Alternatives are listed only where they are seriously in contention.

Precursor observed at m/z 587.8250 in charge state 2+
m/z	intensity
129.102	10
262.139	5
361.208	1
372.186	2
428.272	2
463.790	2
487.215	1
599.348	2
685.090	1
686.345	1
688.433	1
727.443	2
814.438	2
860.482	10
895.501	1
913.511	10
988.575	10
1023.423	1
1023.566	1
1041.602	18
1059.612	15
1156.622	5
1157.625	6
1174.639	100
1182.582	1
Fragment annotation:
1174.639,precursor
1041.602,b10
1059.612,y10
860.482,y8
913.511,b9
988.575,y9
262.139,y2
814.438,b8
372.186,b4
688.433,y6
895.501,b9-H2O
361.208,y3
487.215,b5
686.345,b7
Best match: DAKGDKAKVKD
Certainty: very high
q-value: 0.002

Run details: Sample conditions: organism: Homo sapiens infected with Mycobacterium bovis BCG; strain: THP-1; material: macrophage-like cells (PMA-differentiated); treatment: infection with BCG-GFP; extract: HLA class I-bound peptides (W6/32 immunoprecipitation); fraction: pooled even HPLC fractions. Digestion: none; peptides measured without protease treatment. Run on Orbitrap Fusion Lumos.